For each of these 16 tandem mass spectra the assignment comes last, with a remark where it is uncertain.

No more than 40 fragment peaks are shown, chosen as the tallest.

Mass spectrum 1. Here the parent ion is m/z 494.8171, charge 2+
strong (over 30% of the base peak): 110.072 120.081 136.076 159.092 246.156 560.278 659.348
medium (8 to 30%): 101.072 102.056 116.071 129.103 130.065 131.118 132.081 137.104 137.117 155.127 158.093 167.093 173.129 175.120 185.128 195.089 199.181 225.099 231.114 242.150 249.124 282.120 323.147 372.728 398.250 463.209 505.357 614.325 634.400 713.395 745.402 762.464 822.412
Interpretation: LLQEALK[Label:13C(6)15N(2)]R[Label:13C(6)15N(4)] - more likely than not, 75%
Peaks accounted for: 762.46 = y6, 199.18 = a2, 634.40 = y5, 185.13 = y1, 101.07 = imm. Q, 102.06 = imm. E, 505.36 = y4, 372.73 = y6-H2O++

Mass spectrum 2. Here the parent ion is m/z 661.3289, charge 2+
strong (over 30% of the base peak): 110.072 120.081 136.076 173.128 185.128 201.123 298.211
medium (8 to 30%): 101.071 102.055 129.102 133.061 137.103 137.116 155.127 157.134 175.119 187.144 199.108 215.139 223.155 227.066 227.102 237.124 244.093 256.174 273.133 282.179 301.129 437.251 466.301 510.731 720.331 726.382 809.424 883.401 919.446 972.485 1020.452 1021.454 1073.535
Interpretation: ALTYM[Oxidation]MEALPR[Label:13C(6)15N(4)] - about even, 40%
Peaks accounted for: 185.13 = b2, 136.08 = imm. Y, 157.13 = a2, 726.38 = y6, 809.42 = y7-CH4SO, 282.18 = y2, 102.06 = imm. E, 972.49 = y8-CH4SO, 466.30 = y4, 1073.54 = y9-CH4SO

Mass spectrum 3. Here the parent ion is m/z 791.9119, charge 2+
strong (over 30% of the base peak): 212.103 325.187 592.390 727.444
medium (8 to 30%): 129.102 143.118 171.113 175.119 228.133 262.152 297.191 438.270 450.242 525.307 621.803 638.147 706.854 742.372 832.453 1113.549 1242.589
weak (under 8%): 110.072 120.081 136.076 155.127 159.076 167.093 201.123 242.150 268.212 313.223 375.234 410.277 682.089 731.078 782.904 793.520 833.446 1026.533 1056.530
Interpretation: VAGIESH[Carbamidomethyl]SELQISR - more likely than not, 70%
Peaks accounted for: 832.45 = y7, 228.13 = b3, 143.12 = a2, 175.12 = y1, 171.11 = b2, 706.85 = y12++, 1242.59 = y10, 1113.55 = y9, 621.80 = y10++, 742.37 = y13++, 262.15 = y2, 110.07 = imm. H, 375.23 = y3, 1026.53 = y8, 242.15 = int AGI, 782.90 = precursor-H2O++

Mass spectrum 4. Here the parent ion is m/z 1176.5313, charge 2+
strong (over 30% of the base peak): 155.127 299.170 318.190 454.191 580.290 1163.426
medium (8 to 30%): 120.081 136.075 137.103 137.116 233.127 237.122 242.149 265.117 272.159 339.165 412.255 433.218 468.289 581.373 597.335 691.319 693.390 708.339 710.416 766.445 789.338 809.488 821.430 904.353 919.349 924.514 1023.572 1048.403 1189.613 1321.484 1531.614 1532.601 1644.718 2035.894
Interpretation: GR[Label:13C(6)15N(4)]DDC[Carbamidomethyl]GTFEDTGPLLQFDYK[Label:13C(6)15N(2)] - almost certain, 99%
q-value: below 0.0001
Protein match: Ribosomal RNA processing protein 1 homolog B (RRP1B, Q14684)
Peaks accounted for: 318.19 = y2, 155.13 = y1, 580.29 = y4, 454.19 = b4, 1163.43 = b10, 136.08 = imm. Y, 708.34 = y5, 137.12 = y1-H2O, 433.22 = y3, 120.08 = imm. F, 1321.48 = b12, 1644.72 = b15, 1048.40 = b9, 242.15 = int LQ, 691.32 = y5-NH3, 821.43 = y6, 1189.61 = y10, 339.17 = b3, 1531.61 = b14, 919.35 = b8

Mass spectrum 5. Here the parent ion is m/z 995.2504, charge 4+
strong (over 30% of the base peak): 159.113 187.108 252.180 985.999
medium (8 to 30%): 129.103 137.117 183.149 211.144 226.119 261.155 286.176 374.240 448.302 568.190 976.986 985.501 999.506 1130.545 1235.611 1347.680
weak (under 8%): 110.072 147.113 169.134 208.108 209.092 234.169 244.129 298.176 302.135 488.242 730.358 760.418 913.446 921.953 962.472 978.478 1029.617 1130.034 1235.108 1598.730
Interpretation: SVVSDLEADDVK[Label:13C(6)15N(2)]GSVPLSSSPPATHFPDETEITNPVPK[Label:13C(6)15N(2)] - highly likely, 90%
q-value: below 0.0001
Protein match: DNA topoisomerase 2-alpha (TOP2A, P11388)
Peaks accounted for: 159.11 = a2, 187.11 = b2, 252.18 = y2, 999.51 = y18++, 1347.68 = y12, 1235.61 = y23++ isotope, 286.18 = b3, 137.12 = y1-H2O, 1130.55 = y21++ isotope, 448.30 = y4, 226.12 = int GSV-H2O, 298.18 = int PLS, 1235.11 = y23++, 302.14 = int VSD, 244.13 = int GSV, 488.24 = b5, 1130.03 = y21++, 110.07 = imm. H, 234.17 = y2-H2O, 730.36 = b7

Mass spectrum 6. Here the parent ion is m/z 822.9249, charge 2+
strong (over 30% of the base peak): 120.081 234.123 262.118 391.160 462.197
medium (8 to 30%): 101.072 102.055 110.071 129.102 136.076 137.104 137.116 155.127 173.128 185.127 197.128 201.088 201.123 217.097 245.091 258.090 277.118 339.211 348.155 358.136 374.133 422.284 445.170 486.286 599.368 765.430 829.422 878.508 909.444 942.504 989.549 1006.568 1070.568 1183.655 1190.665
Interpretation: NFEALQIDDIM[Oxidation]AIK[Label:13C(6)15N(2)] - almost certain, 99%
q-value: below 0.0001
Protein match: HMG box transcription factor BBX (BBX, Q8WY36)
Peaks accounted for: 234.12 = a2, 262.12 = b2, 120.08 = imm. F, 391.16 = b3, 462.20 = b4, 245.09 = b2-NH3, 155.13 = y1, 137.12 = y1-H2O, 942.50 = y8, 102.06 = imm. E, 878.51 = y8-CH4SO, 829.42 = y7, 348.16 = int FEA, 277.12 = int FE, 185.13 = int AL, 445.17 = b4-NH3, 201.09 = int EA, 1183.66 = y10, 101.07 = imm. Q, 486.29 = y4, 374.13 = b3-NH3, 1070.57 = y9, 1006.57 = y9-CH4SO, 599.37 = y5, 422.28 = y4-CH4SO

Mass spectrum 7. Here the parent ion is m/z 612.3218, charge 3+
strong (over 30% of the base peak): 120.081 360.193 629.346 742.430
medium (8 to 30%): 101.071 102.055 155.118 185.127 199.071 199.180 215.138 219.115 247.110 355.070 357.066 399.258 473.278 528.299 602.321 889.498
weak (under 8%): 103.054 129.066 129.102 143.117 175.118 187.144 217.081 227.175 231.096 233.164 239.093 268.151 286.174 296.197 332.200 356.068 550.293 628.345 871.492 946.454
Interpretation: M[Oxidation]VLLESEQFLTELTR[Label:13C(6)15N(4)] - almost certain, 99%
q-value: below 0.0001
Protein match: Signal recognition particle 14 kDa protein (SRP14, P37108)
Peaks accounted for: 120.08 = imm. F, 629.35 = y5, 742.43 = y6, 360.19 = b3, 247.11 = b2, 528.30 = y4, 102.06 = imm. E, 889.50 = y7, 219.12 = a2, 185.13 = y1, 399.26 = y3, 101.07 = imm. Q, 602.32 = b5, 473.28 = b4, 199.07 = int ES-H2O, 215.14 = int LT, 199.18 = int LL-CO, 286.17 = y2, 217.08 = int ES, 227.18 = int LL, 332.20 = a3, 946.45 = b8, 231.10 = int TE, 296.20 = b3-CH4SO, 871.49 = y7-H2O, 187.14 = int LT-CO

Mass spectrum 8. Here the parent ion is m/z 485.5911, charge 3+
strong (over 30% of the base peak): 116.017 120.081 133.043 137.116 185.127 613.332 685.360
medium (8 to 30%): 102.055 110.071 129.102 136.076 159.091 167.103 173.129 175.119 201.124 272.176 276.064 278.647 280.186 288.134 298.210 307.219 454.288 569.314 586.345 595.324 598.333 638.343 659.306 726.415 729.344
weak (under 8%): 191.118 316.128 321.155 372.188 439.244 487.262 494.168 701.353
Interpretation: K[Label:13C(6)15N(2)]VAFDC[Carbamidomethyl]LEWIR[Label:13C(6)15N(4)] - almost certain, 99%
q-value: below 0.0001
Protein match: RecQ-like DNA helicase BLM (BLM, P54132)
Peaks accounted for: 613.33 = y4, 185.13 = y1, 120.08 = imm. F, 133.04 = imm. C(cam), 159.09 = imm. W, 595.32 = y4-H2O, 726.42 = y5, 298.21 = y2, 102.06 = imm. E, 729.34 = b6, 569.31 = b5, 454.29 = b4, 276.06 = int DC[Carbamidomethyl], 288.13 = int EW-CO, 307.22 = b3, 701.35 = a6, 494.17 = int AFDC[Carbamidomethyl], 316.13 = int EW

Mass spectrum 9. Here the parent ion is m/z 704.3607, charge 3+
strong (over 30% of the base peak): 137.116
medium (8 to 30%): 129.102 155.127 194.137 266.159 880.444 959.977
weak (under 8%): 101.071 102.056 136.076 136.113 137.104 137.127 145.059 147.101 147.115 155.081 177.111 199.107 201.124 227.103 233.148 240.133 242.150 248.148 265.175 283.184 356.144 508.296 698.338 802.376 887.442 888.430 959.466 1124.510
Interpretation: GK[Label:13C(6)15N(2)]GSLGSQGAK[Label:13C(6)15N(2)]DEPEEELQK[Label:13C(6)15N(2)] - highly likely, 90%
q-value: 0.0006
Protein match: Treacle protein (TCOF1, Q13428)
Peaks accounted for: 137.12 = y1-H2O, 194.14 = b2, 266.16 = y2-NH3, 880.44 = y7, 155.13 = y1, 102.06 = imm. E, 959.47 = y18++, 508.30 = b6, 265.18 = y2-H2O, 101.07 = imm. Q, 887.44 = y16++, 283.18 = y2, 356.14 = int EPE, 177.11 = b2-NH3, 1124.51 = y9, 233.15 = b3-H2O

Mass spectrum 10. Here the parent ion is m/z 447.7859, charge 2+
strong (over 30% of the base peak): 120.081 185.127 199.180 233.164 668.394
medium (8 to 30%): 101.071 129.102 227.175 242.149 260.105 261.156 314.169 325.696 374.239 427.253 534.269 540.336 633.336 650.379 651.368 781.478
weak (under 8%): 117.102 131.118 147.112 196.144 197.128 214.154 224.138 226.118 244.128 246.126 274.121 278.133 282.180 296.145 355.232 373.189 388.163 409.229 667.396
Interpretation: LLQIIER[Label:13C(6)15N(4)] - almost certain, 99%
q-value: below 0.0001
Protein match: DNA-dependent protein kinase catalytic subunit (PRKDC, P78527)
Peaks accounted for: 199.18 = a2, 668.39 = y5, 185.13 = y1, 540.34 = y4, 427.25 = y3, 101.07 = imm. Q, 325.70 = y5-H2O++, 651.37 = y5-NH3, 242.15 = int LQ, 781.48 = y6, 227.18 = b2, 314.17 = y2, 650.38 = y5-H2O, 214.15 = int LQ-CO, 355.23 = b3

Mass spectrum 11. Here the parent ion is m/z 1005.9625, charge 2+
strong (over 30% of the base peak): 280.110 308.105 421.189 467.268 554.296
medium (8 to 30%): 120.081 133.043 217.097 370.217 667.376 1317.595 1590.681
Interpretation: C[Carbamidomethyl]FLSWFC[Carbamidomethyl]DDILSPNTK[Label:13C(6)15N(2)] - highly likely, 90%
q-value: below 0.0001
Protein match: DNA dC->dU-editing enzyme APOBEC-3C (APOBEC3C, Q9NRW3)
Peaks accounted for: 280.11 = a2, 467.27 = y4, 308.11 = b2, 554.30 = y5, 421.19 = b3, 667.38 = y6, 133.04 = a1, 120.08 = imm. F, 370.22 = y3

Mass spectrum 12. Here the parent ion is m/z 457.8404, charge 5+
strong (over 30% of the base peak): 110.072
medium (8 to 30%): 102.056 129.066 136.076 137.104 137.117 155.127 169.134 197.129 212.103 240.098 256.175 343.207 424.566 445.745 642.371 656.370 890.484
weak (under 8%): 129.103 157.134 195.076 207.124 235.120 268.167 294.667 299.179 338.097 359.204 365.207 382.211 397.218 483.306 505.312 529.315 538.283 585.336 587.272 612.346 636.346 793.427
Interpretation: EQDQR[Label:13C(6)15N(4)]PLHPVANPHAEISTK[Label:13C(6)15N(2)] - highly likely, 90%
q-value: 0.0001
Protein match: Cell growth-regulating nucleolar protein (LYAR, Q9NX58)
Peaks accounted for: 110.07 = imm. H, 169.13 = int PV-CO, 137.12 = y1-H2O, 155.13 = y1, 656.37 = y6, 445.75 = y8++, 102.06 = a1, 240.10 = b2-H2O, 424.57 = y12+++, 197.13 = int PV, 343.21 = y3, 256.18 = y2, 890.48 = y8, 212.10 = int NP, 538.28 = y10++, 382.21 = int PVAN, 397.22 = y7++, 585.34 = y5, 207.12 = int HP-CO, 505.31 = int QR[Label:13C(6)15N(4)]PL, 636.35 = y12++, 793.43 = y7, 235.12 = int HP, 268.17 = int PVA

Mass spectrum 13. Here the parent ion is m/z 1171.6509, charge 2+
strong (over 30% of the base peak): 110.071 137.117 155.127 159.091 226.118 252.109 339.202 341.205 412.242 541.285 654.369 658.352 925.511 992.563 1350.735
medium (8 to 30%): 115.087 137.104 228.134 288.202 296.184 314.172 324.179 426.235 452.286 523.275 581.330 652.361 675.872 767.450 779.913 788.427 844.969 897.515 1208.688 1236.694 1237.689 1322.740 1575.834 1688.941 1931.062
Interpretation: LNYTR[Label:13C(6)15N(4)]PGLPTLNPQLLEAWK[Label:13C(6)15N(2)] - almost certain, 99%
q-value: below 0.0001
Protein match: Zinc finger protein 512B (ZNF512B, Q96KM6)
Peaks accounted for: 341.21 = y2, 1350.74 = b12, 412.24 = y3, 159.09 = imm. W, 226.12 = int PQ, 155.13 = y1, 658.35 = b5, 541.29 = y4, 925.51 = b8, 339.20 = int PQL, 992.56 = y8, 654.37 = y5, 137.12 = y1-H2O, 844.97 = b15++, 1237.69 = b11 isotope, 228.13 = b2, 1236.69 = b11, 788.43 = b14++, 324.18 = y2-NH3, 1931.06 = b17, 779.91 = b14-NH3++, 652.36 = y11-NH3++, 426.24 = int PTLN, 452.29 = int PQLL, 897.52 = a8, 675.87 = b12++, 767.45 = y6, 523.28 = y4-H2O, 1688.94 = b15, 1575.83 = b14, 314.17 = int LEA, 1322.74 = a12, 581.33 = int PQLLE

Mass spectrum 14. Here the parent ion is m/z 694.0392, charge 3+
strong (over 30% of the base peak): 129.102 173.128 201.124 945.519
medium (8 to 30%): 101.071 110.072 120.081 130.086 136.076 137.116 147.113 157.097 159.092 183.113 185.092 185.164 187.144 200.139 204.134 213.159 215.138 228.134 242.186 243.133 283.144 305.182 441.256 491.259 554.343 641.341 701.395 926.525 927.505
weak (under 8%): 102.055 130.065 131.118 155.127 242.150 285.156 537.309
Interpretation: LENSPVENVTAASTLLSQAK[Label:13C(6)15N(2)] - more likely than not, 70%
Peaks accounted for: 137.12 = y1-H2O, 215.14 = a2, 101.07 = imm. Q, 243.13 = b2, 441.26 = y4, 554.34 = y5, 926.53 = y9, 102.06 = imm. E, 537.31 = y5-NH3, 155.13 = y1

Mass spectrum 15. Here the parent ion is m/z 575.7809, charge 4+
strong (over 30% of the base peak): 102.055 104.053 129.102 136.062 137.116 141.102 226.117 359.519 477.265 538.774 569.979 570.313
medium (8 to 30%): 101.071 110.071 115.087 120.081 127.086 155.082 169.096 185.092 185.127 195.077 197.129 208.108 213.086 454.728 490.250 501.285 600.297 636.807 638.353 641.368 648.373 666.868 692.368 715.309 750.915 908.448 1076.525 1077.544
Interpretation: ETSPQVK[Label:13C(6)15N(2)]GEEMPAGK[Label:13C(6)15N(2)]DQEASR[Label:13C(6)15N(4)] - highly likely, 90%
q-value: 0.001
Protein match: RNA exonuclease 4 (REXO4, Q9GZR2)
Peaks accounted for: 538.77 = y10++, 226.12 = int PAG, 104.05 = imm. M, 102.06 = a1, 359.52 = y10+++, 101.07 = imm. Q, 600.30 = y5, 908.45 = y8, 454.73 = y8++, 213.09 = b2-H2O, 490.25 = y9++, 185.13 = y1, 1076.53 = y10

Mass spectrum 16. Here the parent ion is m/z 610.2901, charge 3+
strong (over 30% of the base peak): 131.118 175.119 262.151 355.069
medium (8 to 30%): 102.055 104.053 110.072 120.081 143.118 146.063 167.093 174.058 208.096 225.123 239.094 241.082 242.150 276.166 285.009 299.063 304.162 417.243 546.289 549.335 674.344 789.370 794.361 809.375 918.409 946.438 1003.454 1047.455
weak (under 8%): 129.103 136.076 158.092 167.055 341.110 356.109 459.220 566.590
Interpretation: LQGDANNLH[Carbamidomethyl]GFEVDSR - less likely, 20%; alternatively LQGD[Carbamidomethyl]ANNLHGFEVDSR - less likely, 15%
The fragments leave the site open.
Peaks accounted for (top candidate): 262.15 = y2, 175.12 = y1, 809.38 = y7, 102.06 = imm. E, 242.15 = b2, 794.36 = y14++, 225.12 = b2-NH3, 1003.45 = y8, 110.07 = imm. H, 120.08 = imm. F, 158.09 = y1-NH3, 459.22 = y4-NH3

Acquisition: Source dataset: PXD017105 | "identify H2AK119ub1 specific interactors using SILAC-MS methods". Biological source: Homo sapiens. SILAC-labelled 293T nuclear extract; pull-down with biotinylated H2A or H2AK119ub1 mononucleosomes on streptavidin beads; light and heavy eluates combined, in-gel digested; nano-LC-MS/MS on Easy nLC 1000 with Q Exactive. The sample was digested using trypsin. Spectra from Q Exactive, fragmentation method HCD.